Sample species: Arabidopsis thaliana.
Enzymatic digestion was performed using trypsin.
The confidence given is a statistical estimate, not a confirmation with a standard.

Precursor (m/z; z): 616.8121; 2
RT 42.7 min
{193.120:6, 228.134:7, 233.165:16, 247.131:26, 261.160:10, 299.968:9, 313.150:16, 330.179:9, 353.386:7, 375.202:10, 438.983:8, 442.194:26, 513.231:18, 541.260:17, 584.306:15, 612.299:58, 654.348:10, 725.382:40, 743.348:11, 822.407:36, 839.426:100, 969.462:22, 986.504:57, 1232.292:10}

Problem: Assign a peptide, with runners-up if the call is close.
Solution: APSQEVLNFLD
Estimated confidence: firm

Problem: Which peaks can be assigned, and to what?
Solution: 247.13 (y2), 513.23 (b5), 612.30 (b6), 725.38 (b7), 839.43 (b8), 986.50 (b9), 822.41 (b8-NH3), 969.46 (b9-NH3), 228.13 (a3), 584.31 (a6), 233.17 (internal FL-CO), 261.16 (internal FL), 313.15 (internal PSQ), 375.20 (internal LNF), 442.19 (internal PSQE), 541.26 (internal PSQEV), 654.35 (internal PSQEVL)

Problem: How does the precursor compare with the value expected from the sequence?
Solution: The calculated m/z comes out at 616.8115, for an error of +1.0 ppm.

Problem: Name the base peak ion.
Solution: m/z 839.426 = b8; the first 8 residues (APSQEVLN), charge 1+.